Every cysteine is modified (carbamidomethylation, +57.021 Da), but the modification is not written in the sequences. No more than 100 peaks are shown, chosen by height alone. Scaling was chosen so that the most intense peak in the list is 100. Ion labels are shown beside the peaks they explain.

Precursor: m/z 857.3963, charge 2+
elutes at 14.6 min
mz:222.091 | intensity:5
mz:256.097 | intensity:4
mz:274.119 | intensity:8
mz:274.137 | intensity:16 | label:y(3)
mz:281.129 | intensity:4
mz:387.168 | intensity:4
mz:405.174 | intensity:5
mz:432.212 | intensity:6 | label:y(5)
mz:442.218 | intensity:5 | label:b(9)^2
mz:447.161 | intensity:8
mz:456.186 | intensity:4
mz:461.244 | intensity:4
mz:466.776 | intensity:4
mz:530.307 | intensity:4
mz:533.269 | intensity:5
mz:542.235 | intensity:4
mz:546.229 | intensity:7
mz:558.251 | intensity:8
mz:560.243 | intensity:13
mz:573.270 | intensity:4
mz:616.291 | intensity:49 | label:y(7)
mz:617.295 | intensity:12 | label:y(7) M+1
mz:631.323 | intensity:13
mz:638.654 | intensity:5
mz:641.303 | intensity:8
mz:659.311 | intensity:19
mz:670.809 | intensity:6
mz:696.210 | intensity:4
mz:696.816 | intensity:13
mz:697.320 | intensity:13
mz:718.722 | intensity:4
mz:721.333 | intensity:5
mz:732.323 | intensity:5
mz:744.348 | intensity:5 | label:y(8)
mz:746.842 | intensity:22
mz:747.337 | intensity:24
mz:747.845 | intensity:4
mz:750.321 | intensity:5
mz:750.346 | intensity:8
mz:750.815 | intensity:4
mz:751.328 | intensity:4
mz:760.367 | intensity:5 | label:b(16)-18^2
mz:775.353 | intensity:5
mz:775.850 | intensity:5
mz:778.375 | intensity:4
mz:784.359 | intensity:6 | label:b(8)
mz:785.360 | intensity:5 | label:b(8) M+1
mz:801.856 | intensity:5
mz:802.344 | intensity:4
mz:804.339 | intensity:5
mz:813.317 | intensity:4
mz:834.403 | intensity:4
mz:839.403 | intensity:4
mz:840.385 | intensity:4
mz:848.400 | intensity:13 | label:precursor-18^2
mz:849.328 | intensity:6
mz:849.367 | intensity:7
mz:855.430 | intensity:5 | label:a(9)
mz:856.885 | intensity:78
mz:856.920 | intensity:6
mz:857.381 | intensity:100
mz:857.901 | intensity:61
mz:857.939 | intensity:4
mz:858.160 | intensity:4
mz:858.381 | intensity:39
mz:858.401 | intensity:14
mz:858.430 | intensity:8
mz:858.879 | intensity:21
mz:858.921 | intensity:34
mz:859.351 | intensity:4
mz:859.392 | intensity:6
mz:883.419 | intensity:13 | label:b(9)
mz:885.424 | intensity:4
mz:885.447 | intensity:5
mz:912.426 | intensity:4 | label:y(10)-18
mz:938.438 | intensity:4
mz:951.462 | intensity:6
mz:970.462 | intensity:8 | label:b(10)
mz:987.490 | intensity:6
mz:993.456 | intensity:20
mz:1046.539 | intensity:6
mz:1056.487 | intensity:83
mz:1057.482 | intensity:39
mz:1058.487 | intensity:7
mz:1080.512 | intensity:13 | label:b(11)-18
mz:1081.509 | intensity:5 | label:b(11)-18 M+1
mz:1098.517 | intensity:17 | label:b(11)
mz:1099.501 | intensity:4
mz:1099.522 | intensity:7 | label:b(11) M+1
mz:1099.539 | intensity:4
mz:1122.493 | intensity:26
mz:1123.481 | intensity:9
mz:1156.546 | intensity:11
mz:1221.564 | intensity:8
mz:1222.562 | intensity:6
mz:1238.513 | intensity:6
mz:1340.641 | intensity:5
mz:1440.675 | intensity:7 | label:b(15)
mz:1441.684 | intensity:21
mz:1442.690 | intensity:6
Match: NTSHSSGLVSQPSGTPSA, probability 0.70
Observed mass: 1712.778 Da

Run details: The sample was obtained from Mus musculus. For digestion, trypsin was used. Instrument = timsTOF Pro 2.